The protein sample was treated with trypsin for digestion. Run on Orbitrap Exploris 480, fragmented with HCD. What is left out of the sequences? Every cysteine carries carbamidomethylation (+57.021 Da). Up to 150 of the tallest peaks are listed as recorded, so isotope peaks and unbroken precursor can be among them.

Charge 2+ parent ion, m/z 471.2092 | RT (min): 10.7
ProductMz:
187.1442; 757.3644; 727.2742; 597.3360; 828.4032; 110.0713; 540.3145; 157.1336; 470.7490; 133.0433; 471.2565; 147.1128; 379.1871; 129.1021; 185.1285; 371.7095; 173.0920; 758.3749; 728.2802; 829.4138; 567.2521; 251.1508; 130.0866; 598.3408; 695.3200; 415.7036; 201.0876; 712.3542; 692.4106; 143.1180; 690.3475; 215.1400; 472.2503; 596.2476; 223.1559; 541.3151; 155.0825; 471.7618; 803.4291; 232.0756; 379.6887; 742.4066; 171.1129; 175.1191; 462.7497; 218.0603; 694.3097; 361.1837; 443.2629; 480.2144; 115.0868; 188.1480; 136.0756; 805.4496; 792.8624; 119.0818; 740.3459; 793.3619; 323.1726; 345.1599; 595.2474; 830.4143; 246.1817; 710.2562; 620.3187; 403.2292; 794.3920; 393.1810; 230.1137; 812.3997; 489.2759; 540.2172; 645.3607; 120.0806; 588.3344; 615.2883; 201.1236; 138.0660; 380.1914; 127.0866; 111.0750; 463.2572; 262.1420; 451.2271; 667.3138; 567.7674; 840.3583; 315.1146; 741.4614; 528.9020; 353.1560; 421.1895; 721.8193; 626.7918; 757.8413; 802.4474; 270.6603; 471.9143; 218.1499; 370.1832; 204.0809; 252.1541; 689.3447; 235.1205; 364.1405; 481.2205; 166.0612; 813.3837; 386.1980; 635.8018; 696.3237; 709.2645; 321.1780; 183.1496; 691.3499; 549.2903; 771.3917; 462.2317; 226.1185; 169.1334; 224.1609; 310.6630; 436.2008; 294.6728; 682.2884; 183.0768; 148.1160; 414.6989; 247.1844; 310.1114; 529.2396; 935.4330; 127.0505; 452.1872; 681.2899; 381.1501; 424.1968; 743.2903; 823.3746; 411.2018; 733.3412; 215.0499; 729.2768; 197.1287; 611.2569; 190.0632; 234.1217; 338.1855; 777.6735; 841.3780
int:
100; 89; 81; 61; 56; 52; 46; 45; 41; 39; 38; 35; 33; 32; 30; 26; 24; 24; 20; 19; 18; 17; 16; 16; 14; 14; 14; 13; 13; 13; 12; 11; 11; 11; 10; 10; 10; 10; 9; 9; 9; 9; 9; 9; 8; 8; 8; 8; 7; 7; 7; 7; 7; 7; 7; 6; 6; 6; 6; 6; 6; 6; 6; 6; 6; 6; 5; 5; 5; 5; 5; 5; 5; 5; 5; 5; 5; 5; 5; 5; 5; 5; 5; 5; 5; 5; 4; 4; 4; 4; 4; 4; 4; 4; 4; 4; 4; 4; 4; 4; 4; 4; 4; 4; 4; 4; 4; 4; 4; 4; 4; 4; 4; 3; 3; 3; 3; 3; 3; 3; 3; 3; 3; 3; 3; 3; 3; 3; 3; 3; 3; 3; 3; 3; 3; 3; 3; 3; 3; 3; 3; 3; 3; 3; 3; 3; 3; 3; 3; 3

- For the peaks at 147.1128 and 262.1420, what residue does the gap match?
  Difference 115.0292, in line with aspartate (D) (residue mass 115.0269).

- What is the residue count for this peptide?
  Residue count: 8.

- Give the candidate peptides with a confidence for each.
  TICSSMDK
Certainty: firm
Also possible: none

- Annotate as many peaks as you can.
  129.10: y1-H2O
130.09: y1-NH3
133.04: immonium C(cam)
147.11: y1
148.12: y1 iso1
187.14: a2
188.15: a2 iso1
197.13: b2-H2O
215.14: b2
262.14: y2
364.14: y6(2+)
393.18: y3
480.21: y4
481.22: y4 iso1
567.25: y5
709.26: y6-H2O
710.26: y6-NH3
727.27: y6
728.28: y6 iso1
729.28: y6 iso2
840.36: y7

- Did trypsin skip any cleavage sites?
  Zero missed sites.

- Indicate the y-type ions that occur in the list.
  y1, y2, y3, y4, y5, y6 and y7.

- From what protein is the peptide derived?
  Histidine--tRNA ligase, mitochondrial (Hars2, Q99KK9), residues 233 to 240.